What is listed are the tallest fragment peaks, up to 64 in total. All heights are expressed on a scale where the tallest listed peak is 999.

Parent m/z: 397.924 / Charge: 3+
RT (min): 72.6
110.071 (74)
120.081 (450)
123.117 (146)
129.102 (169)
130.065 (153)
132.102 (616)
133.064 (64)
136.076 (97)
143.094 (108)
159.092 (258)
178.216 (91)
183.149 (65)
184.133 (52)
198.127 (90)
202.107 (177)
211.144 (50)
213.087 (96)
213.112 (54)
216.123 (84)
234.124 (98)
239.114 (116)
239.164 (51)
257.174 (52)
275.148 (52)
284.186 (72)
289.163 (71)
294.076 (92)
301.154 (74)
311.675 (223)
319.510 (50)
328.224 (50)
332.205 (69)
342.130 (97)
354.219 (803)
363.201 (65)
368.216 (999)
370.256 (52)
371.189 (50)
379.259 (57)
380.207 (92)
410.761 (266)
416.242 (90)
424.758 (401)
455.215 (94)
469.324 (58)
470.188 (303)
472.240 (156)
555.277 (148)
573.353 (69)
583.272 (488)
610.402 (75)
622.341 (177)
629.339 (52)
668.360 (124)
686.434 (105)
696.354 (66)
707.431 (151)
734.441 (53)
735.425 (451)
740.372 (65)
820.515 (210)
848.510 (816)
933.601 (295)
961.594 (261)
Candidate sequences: {"THIRNILIVL": "confident"}
Mods: none; Intensity explained: 44%; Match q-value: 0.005; Taxon: Homo sapiens; Residues the ladder does not order: T1-H2, I3-N5
Matched peaks: imm H 110.071 | y1 132.102 | b2 239.114 | b5²⁺ 311.675 | b6²⁺ 368.216 | b7-NH3²⁺ 416.242 | b7²⁺ 424.758 | b5 622.341 | a6 707.431 | b6 735.425 | a7 820.515 | b7 848.510 | a8 933.601 | b8 961.594

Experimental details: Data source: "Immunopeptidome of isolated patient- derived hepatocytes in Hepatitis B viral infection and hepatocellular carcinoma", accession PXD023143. Taxonomy: Homo sapiens. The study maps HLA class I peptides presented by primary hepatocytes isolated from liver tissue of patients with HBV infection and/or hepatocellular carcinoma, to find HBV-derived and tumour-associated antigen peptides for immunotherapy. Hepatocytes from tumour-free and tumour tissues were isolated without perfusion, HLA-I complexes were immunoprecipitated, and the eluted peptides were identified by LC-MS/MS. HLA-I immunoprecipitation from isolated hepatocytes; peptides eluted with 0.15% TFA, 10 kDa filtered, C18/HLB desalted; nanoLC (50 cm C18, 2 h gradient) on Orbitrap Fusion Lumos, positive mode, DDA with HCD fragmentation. Peptides analyzed as is, no protease digest. Acquisition: HCD on Orbitrap Fusion Lumos.